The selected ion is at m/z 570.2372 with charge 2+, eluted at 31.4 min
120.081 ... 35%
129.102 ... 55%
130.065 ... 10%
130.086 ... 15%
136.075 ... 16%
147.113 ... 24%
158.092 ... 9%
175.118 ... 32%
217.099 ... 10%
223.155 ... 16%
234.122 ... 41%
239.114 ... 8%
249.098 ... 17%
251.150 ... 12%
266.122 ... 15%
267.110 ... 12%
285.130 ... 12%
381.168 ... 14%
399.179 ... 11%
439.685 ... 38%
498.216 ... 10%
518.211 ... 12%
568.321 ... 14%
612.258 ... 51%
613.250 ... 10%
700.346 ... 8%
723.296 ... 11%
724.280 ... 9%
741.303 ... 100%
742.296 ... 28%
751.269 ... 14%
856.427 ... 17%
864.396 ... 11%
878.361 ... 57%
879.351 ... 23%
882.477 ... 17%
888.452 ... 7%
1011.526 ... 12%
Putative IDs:
1) NFHENC(cam)YR (confidence 99%)
Modifications: carbamidomethylation on C6; Chemical formula: C48H66N16O15S; Calculated monoisotopic mass: 1138.4614 Da; Bonds covered: 5 of 7; Species: Rattus norvegicus
Annotated peaks: y_5 = 741.30, y_6 = 878.36, y_4 = 612.26, a_2 = 234.12, y_6++ = 439.69, immonium F = 120.08, y_1 = 175.12, int. HE-H2O = 249.10, immonium Y = 136.08, b_3-H2O = 381.17, int. HE = 267.11, y_5-H2O = 723.30, b_3 = 399.18, y_3 = 498.22, y_1-NH3 = 158.09, y_5-NH3 = 724.28, int. HE-CO = 239.11

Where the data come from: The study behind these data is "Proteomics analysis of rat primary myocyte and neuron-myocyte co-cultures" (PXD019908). Sample source (organism): Rattus norvegicus. Cell lysates run briefly into SDS-PAGE, in-gel reduction, alkylation and trypsin digestion; nanoLC on 50 cm C18 column with 2 h gradient, Q Exactive label-free DDA. Proteins were cut into peptides with trypsin. Acquisition was done on Q Exactive.